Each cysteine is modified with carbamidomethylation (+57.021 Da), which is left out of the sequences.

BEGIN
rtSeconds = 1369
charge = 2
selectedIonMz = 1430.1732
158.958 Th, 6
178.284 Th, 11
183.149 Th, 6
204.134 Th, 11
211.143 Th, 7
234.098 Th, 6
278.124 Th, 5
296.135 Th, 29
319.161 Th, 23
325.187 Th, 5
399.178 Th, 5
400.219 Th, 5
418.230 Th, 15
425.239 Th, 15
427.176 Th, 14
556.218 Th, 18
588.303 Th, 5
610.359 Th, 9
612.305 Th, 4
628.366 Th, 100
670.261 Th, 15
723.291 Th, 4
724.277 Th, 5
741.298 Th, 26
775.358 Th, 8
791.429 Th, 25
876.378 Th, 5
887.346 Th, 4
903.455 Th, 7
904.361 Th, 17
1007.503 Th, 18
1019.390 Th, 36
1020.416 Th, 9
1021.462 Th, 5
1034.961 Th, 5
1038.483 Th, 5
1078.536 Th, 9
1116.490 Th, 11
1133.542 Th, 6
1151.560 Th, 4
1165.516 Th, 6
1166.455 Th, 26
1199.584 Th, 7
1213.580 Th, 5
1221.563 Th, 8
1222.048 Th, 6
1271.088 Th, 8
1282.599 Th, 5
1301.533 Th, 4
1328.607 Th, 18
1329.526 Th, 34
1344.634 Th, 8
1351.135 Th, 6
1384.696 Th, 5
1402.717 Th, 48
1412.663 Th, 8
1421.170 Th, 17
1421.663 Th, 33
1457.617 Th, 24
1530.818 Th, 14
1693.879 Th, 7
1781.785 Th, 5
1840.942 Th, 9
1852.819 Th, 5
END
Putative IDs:
- GTHMENAYDFYKPNLASEYPLVDGK: firm
Mods: none
Formula: C129H187N31O41S
Intensity explained: 86%
Protein: Hydroxymethylglutaryl-CoA synthase, mitochondrial (Hmgcs2, P54869)
Protein's organism: Mus musculus
Interpreted peaks: {"204.134": "y2 +GK", "319.161": "y3 +D", "418.230": "y4 +V", "628.366": "y6 +PL", "791.429": "y7 +Y", "1007.503": "y9 +SE", "1078.536": "y10 +A", "1402.717": "y13 +PNL", "1530.818": "y14 +K", "1693.879": "y15 +Y", "1840.942": "y16 +F", "1282.599": "y22 2+", "1351.135": "y23 2+ +H", "296.135": "b3 +GTH", "427.176": "b4 +M", "556.218": "b5 +E", "670.261": "b6 +N", "741.298": "b7 +A", "904.361": "b8 +Y", "1019.390": "b9 +D", "1166.455": "b10 +F", "1329.526": "b11 +Y", "1457.617": "b12 +K", "1781.785": "b15 +PNL", "1852.819": "b16 +A", "1034.961": "b18 2+ +SE", "1116.490": "b19 2+ +Y", "1221.563": "b21 2+ +PL", "1271.088": "b22 2+ +V", "1328.607": "b23 2+ +D", "400.219": "y4-H2O", "610.359": "y6-H2O", "903.455": "y8-NH3", "1384.696": "y13-H2O", "278.124": "b3-H2O", "723.291": "b7-H2O", "724.277": "b7-NH3", "399.178": "a4", "1301.533": "a11", "1421.170": "precursor-H2O 2+", "1421.663": "precursor-NH3 2+", "183.149": "int PL-CO", "211.143": "int PL", "325.187": "int PNL", "425.239": "int PLVD"}

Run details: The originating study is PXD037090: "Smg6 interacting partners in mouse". The sample comes from Mus musculus. Sample conditions: material: chromatoid body from testis; genotype: Smg6 germ-cell conditional knockout (Ngn3-Cre); extract: DDX4 immunoprecipitation (chromatoid body isolation). The digesting enzyme was trypsin. Instrument = LTQ Orbitrap Elite; fragmentation = HCD.